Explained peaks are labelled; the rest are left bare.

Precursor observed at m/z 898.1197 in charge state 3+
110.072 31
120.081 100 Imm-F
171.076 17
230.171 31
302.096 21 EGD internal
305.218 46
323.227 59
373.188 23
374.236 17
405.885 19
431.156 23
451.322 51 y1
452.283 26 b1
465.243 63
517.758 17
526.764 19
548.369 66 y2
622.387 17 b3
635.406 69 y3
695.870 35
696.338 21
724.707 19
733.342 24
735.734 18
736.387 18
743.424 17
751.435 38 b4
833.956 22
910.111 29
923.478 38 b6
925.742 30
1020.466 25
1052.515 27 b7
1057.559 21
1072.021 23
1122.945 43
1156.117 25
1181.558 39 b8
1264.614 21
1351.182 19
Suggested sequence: [TMTpro]-FGLEGDEESTMLEESVSPK[TMTpro] (confidence 99%)
Modifications: a TMTpro tag on the N-terminus and a TMTpro tag on K19
Calculated monoisotopic mass: 2691.3446 Da
Explained intensity: 39%
From protein: Talin-2 (TLN2, Q9Y4G6)
Position in protein: 412-430
Residues the ladder does not order: G2-L3, G5-D6, S9-V16

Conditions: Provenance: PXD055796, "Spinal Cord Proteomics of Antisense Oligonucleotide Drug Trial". Taxonomy: Homo sapiens. Sample conditions: run type: fraction series; material: spinal cord tissue; extract: high-pH reversed-phase peptide fraction; fraction: 54. The peptides come from proteins digested with trypsin. Recorded with HCD fragmentation (instrument: Orbitrap Astral).